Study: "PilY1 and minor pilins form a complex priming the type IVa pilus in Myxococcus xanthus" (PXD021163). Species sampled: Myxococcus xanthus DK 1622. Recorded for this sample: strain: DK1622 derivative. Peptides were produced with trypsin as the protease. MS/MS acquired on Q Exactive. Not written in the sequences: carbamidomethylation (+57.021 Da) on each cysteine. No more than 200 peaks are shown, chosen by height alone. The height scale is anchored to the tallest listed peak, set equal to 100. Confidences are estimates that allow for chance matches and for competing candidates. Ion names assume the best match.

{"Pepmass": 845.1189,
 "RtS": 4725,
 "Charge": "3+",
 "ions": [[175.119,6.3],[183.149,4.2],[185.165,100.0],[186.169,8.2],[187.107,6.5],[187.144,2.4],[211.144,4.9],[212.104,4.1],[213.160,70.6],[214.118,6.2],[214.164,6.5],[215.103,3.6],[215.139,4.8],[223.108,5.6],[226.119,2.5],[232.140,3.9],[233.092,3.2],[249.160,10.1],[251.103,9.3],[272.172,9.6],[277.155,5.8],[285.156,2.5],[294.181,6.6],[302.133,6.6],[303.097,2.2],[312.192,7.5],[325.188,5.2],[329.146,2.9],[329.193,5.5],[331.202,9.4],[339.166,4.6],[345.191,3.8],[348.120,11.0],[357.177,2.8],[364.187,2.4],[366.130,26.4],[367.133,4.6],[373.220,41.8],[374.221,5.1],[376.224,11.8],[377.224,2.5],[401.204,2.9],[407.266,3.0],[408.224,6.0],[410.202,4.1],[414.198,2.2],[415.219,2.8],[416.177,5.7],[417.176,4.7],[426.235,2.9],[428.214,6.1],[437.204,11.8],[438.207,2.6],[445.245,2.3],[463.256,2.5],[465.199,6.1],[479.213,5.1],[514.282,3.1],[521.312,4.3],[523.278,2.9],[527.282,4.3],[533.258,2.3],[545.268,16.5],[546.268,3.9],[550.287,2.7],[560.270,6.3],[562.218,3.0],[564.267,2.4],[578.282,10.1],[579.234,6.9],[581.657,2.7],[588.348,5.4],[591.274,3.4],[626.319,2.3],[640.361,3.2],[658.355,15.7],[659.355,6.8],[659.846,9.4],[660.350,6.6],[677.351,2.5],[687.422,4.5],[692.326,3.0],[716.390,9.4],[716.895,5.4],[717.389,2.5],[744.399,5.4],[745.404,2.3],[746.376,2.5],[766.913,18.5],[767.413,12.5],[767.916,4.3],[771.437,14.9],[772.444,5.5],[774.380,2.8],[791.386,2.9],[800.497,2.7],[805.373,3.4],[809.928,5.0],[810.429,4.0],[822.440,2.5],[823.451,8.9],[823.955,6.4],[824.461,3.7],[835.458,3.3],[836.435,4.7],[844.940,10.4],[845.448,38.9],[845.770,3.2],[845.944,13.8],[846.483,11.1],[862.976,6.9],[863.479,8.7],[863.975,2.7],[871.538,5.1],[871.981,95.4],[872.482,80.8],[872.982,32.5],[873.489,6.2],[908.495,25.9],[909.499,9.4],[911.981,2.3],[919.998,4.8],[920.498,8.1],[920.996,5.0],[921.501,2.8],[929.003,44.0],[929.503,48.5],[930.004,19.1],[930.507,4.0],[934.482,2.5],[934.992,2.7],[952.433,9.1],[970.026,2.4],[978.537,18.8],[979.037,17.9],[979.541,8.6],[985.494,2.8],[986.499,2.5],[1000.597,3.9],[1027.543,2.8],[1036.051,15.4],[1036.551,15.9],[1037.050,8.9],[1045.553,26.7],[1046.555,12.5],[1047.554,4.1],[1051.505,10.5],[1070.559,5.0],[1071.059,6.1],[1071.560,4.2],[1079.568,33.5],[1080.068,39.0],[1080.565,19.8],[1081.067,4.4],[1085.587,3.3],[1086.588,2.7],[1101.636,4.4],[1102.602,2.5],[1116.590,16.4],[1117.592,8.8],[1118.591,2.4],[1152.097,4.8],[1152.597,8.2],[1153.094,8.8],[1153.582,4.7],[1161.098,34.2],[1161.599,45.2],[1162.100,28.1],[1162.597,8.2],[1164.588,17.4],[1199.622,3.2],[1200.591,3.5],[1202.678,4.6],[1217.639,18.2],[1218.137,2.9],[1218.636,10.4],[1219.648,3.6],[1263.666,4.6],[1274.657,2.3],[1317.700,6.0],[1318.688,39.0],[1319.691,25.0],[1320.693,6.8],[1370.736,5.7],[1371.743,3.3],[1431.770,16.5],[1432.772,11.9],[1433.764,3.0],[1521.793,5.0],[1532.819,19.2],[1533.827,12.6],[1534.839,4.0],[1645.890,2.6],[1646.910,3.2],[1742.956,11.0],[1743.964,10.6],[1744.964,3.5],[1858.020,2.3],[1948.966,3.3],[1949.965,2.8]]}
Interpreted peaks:
y1	175.119
y2	272.172
y3	373.220
y5	545.268
y6	658.355
y7	771.437
y8	908.495
y9	1045.553
y9++	523.278
y10	1116.590
y11	1217.639
y12	1318.688
y12++	659.846
y13	1431.770
y13++	716.390
y14	1532.819
y14++	766.913
y15	1645.890
y15++	823.451
y16	1742.956
y16++	871.981
y17++	929.003
y18++	978.537
y19++	1036.051
y20++	1079.568
y21++	1161.098
b2	213.160
b3	376.224
b4	463.256
b5	578.282
b6	677.351
y9-H2O	1027.543
y10-NH3++	550.287
y11-H2O	1199.622
y16-H2O++	862.976
y17-H2O++	919.998
y17-NH3++	920.498
y18-NH3++	970.026
y20-H2O++	1070.559
y21-H2O++	1152.097
b4-H2O	445.245
b5-H2O	560.270
a2	185.165
PL-CO internal	183.149
DV-CO internal	187.107
LT-CO internal	187.144
PL internal	211.144
NP internal	212.104
VN internal	214.118
DV internal	215.103
LT internal	215.139
YS-CO internal	223.108
YS-H2O internal	233.092
LY-CO internal	249.160
YS internal	251.103
LY internal	277.155
PLT-H2O internal	294.181
SDV internal	302.133
PLT internal	312.192
NPL internal	325.188
DVN internal	329.146
YSD-H2O internal	348.120
LYS internal	364.187
YSD internal	366.130
SDVN internal	416.177
NPLT internal	426.235
YSDV internal	465.199
LYSD internal	479.213
a2 iso1	186.169
b2 iso1	214.164
YSD internal iso1	367.133
y3 iso1	374.221
b3 iso1	377.224
y5 iso1	546.268
y6 iso1	659.355
y12++ iso1	660.350
y13++ iso1	716.895
y14++ iso1	767.413
y14++ iso2	767.916
y7 iso1	772.444
y15++ iso1	823.955
y15++ iso2	824.461
y16-H2O++ iso1	863.479
y16-H2O++ iso2	863.975
y16++ iso1	872.482
y16++ iso2	872.982
y16++ iso3	873.489
y8 iso1	909.499
y17-NH3++ iso1	920.996
y17-NH3++ iso2	921.501
y17++ iso1	929.503
y17++ iso2	930.004
y17++ iso3	930.507
y18++ iso1	979.037
y18++ iso2	979.541
y19++ iso1	1036.551
y19++ iso2	1037.050
y9 iso1	1046.555
y9 iso2	1047.554
y20-H2O++ iso1	1071.059
y20-H2O++ iso2	1071.560
y20++ iso1	1080.068
y20++ iso2	1080.565
y20++ iso3	1081.067
y10 iso1	1117.592
y10 iso2	1118.591
y21-H2O++ iso1	1152.597
y21-H2O++ iso2	1153.094
y21++ iso1	1161.599
y21++ iso2	1162.100
y21++ iso3	1162.597
y11 iso1	1218.636
y11 iso2	1219.648
y12 iso1	1319.691
y12 iso2	1320.693
y13 iso1	1432.772
y13 iso2	1433.764
y14 iso1	1533.827
y14 iso2	1534.839
y16 iso1	1743.964
y16 iso2	1744.964
Peptide: VLYSDVNPLTITTAHHLLGDTPR
Reliability: high
Modifications: none; Chemical formula: C113H181N31O35; Mass error: +0.5 ppm; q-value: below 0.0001; From protein: Methyltransferase (MXAN_2293, Q1DA09); Location: 98-120; Protein's organism: Myxococcus xanthus; Neutral mass: 2532.335 Da
Another precursor seems to contribute: EINAVIVFDVSGEGGGK, charge 2, m/z 845.94; its peaks: b3 357.177, b4 428.214, b5 527.282, y7 591.274, y9 805.373, y10 952.433, y11 1051.505, y12 1164.588, y13 1263.666